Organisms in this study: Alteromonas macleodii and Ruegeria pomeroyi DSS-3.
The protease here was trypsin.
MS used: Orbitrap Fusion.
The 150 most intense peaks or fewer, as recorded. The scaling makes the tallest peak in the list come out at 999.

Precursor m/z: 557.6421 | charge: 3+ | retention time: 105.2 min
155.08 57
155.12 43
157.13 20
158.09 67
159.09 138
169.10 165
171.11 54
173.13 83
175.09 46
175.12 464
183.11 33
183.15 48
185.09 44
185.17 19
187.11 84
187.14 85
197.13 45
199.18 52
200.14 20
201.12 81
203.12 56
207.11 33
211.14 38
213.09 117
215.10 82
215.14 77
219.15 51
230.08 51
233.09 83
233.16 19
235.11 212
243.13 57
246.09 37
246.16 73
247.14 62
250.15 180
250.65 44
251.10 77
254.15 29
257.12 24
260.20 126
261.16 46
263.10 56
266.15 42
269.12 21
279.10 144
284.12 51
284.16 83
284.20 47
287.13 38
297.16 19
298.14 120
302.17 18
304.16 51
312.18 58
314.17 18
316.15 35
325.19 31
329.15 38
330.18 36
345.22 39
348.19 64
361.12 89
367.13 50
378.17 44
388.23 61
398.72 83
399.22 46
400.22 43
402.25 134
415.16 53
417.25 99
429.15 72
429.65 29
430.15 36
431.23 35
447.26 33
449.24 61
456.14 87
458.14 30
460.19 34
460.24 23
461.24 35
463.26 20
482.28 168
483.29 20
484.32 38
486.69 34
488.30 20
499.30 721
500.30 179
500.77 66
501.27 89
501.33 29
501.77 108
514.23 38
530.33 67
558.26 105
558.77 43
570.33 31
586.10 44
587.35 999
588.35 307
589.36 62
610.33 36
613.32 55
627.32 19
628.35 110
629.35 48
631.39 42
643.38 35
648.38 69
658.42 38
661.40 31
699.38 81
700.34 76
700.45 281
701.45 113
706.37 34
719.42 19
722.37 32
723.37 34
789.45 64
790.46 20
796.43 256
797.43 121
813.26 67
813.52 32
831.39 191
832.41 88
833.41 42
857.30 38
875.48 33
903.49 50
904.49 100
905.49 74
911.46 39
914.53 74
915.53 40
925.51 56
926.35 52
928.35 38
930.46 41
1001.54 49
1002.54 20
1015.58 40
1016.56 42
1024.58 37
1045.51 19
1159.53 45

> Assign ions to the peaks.
y1 = 175.12 | y2 = 246.16 | y3 = 345.22 | y4 = 402.25 | y5 = 499.30 | y5++ = 250.15 | y6 = 628.35 | y7 = 699.38 | y8 = 796.43 | y8++ = 398.72 | y9 = 911.46 | b2 = 215.14 | b3 = 302.17 | b6 = 661.40 | b8 = 875.48 | y1-NH3 = 158.09 | y6-H2O = 610.33 | b2-H2O = 197.13 | b3-H2O = 284.16 | b6-H2O = 643.38 | a2 = 187.14 | PGV internal = 254.15 | DPA internal = 284.12 | PAE internal = 298.14 | VVD internal = 314.17 | PGVA internal = 325.19 | SLF-H2O internal = 330.18 | SLF internal = 348.19 | SLFV internal = 447.26 | TSLF internal = 449.24 | y5++ iso1 = 250.65 | y8++ iso1 = 399.22 | y5 iso1 = 500.30 | y6 iso1 = 629.35 | y8 iso1 = 797.43

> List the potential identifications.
{"ITSLFVVDPAEPGVAR": "99%"}
Likely co-fragmented peptide: YDVMNDVMSMGIHR (3+, m/z 556.58): b2 = 279.10 | y2 = 312.18 | b3 = 378.17 | y4 = 482.28 | y5 = 613.32 | y7 = 831.39 | y8 = 930.46 | y10 = 1159.53